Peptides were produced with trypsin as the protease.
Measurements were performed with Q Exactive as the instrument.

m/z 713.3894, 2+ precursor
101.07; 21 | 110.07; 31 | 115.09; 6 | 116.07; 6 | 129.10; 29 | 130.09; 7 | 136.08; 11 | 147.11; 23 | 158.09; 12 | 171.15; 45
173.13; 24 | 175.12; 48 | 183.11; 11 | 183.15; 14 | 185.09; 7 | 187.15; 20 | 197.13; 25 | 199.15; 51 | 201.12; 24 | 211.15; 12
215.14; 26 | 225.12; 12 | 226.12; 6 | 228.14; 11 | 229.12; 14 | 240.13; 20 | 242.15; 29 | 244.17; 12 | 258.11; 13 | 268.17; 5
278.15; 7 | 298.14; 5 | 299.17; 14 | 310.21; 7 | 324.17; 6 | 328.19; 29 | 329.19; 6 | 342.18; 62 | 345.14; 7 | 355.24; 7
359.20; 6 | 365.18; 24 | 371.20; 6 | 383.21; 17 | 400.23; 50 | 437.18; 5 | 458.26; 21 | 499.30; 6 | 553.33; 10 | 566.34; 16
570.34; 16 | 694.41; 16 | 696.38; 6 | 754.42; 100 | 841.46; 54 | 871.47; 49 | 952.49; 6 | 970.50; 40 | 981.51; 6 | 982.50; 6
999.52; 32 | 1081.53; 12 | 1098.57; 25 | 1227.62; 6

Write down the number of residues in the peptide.
The peptide has 14 residues.

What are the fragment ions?
101.07 (immonium Q) | 158.09 (y1-NH3) | 175.12 (y1) | 187.15 (a2) | 197.13 (b2-H2O) | 215.14 (b2) | 226.12 (int PAG) | 268.17 (int VPA) | 310.21 (b3-H2O) | 329.19 (y7^2) | 345.14 (int QES) | 371.20 (int LQE) | 383.21 (y4-NH3) | 400.23 (y4) | 499.30 (y5) | 754.42 (y8) | 841.46 (y9) | 952.49 (y10-H2O) | 970.50 (y10) | 1081.53 (y11-NH3)

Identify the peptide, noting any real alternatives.
  LTLQESPGTVPAGR [confident, 99%]